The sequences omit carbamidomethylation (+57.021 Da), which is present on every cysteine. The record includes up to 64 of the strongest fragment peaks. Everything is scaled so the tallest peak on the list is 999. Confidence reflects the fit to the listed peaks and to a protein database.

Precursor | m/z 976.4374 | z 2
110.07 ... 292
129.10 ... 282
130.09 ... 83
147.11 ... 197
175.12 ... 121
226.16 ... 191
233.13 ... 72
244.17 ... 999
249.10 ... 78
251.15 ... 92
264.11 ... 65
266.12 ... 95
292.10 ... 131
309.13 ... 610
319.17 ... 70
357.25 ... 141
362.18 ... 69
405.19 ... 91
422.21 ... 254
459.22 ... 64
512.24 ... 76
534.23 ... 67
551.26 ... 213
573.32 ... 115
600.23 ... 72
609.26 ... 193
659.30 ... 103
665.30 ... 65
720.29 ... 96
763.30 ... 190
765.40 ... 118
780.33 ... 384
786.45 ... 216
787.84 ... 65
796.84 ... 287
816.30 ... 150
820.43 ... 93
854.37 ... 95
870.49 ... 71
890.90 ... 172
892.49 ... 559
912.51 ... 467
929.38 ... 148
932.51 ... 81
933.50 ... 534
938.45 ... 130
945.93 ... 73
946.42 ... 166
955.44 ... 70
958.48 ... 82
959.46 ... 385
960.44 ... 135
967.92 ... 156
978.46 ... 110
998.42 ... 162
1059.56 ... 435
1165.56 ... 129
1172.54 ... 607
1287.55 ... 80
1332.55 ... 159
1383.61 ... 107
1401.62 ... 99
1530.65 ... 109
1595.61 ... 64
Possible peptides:
1) (+43.01)-QHLENDPGSNEDTDIPK [firm]
Modified residues: carbamylation on the N-terminus; Molecular formula: C79H122N24O34; Precursor error: +2.4 ppm; Protein: Thioredoxin-like protein 1 (TXNL1, O43396); Protein positions: 105-121; Taxon: Homo sapiens; Order taken from the database: P7-D12, T13-D14
Peak labels:
110.07	H immonium
129.10	y1-H2O+
130.09	y1-NH3+
147.11	y1+
226.16	y2-H2O+
244.17	y2+
251.15	int(HL)
292.10	b2-NH3+
309.13	b2+
357.25	y3+
405.19	b3-NH3+
422.21	b3+
534.23	b4-NH3+
551.26	b4+
573.32	y5+
600.23	int(PGSNED)
665.30	b5+
763.30	b6-NH3+
780.33	b6+
890.90	y16++
967.92	precursor-NH3++
1172.54	y11+
1287.55	y12+
1383.61	y13-H2O+
1401.62	y13+
1530.65	y14+
1595.61	b14+

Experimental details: The sample under study is from Homo sapiens. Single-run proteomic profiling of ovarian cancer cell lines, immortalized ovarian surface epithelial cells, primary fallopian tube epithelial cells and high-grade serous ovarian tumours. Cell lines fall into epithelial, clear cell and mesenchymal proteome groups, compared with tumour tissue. Sample details: material: cell line; strain: SNU119. The sample was digested using trypsin. Precursor fragmentation: HCD.